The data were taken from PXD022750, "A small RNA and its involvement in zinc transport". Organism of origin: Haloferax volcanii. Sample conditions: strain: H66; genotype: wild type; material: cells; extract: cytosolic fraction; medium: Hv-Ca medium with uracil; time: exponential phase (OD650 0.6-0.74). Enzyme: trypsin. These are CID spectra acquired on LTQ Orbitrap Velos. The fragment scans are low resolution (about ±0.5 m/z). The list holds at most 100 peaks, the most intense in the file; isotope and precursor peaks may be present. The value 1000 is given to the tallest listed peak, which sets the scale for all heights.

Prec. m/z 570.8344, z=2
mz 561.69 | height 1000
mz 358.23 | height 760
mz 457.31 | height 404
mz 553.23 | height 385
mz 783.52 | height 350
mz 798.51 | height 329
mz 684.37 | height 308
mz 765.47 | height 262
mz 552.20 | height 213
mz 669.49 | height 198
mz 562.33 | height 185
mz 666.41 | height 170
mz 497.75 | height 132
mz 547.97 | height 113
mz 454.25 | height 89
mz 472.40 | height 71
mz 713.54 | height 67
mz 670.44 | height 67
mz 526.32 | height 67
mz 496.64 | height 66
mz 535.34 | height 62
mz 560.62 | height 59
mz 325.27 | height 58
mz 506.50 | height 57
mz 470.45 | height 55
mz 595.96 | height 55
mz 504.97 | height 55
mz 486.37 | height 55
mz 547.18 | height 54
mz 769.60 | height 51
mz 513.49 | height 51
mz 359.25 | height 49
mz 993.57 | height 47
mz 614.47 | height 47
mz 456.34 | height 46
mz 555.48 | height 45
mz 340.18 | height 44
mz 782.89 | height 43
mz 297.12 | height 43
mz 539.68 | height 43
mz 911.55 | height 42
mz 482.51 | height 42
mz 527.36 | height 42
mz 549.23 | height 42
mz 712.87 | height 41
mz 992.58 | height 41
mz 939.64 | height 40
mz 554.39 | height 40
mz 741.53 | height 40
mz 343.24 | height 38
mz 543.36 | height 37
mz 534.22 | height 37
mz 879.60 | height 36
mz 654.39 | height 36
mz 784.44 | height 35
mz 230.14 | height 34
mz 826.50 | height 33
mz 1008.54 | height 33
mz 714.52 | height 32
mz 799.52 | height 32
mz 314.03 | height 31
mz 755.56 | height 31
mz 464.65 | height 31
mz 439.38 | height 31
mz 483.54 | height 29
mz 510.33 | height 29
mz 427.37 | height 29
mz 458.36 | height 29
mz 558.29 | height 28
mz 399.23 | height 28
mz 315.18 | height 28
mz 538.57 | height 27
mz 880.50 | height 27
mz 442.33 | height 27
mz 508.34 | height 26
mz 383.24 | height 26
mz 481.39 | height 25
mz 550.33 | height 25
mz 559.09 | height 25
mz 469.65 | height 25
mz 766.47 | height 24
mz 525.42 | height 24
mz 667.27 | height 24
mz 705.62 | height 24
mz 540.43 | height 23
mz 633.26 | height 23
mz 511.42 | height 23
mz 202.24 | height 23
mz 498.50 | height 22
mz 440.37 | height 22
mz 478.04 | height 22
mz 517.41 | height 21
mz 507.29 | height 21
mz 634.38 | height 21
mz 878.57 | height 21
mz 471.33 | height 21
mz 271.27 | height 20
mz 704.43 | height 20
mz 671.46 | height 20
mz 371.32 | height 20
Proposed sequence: AGTIEVLVPGGK (0.99)
PTMs: none
Chemical formula: C51H89N13O16
Precursor mass error: -0.7 ppm
Explained intensity: 56%
Bond coverage: 5 of 11
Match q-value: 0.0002
Source protein: Large ribosomal subunit protein uL11 (rpl11, P41200)
Location: 2-13
Species: Haloferax volcanii
Observed mass: 1139.654 Da
Explained peaks:
* 561.69 = precursor-H2O++
* 358.23 = y4
* 457.31 = y5
* 783.52 = b8
* 798.51 = y8
* 684.37 = b7
* 765.47 = b8-H2O
* 669.49 = y7
* 666.41 = b7-H2O
* 497.75 = y10-H2O++
* 454.25 = b5-H2O
* 670.44 = y7 13C
* 325.27 = b4-H2O
* 359.25 = y4 13C
* 911.55 = y9
* 343.24 = b4
* 784.44 = b8 13C
* 230.14 = b3
* 799.52 = y8 13C
* 458.36 = y5 13C
* 766.47 = b8-H2O 13C
* 667.27 = b7-H2O 13C
* 202.24 = a3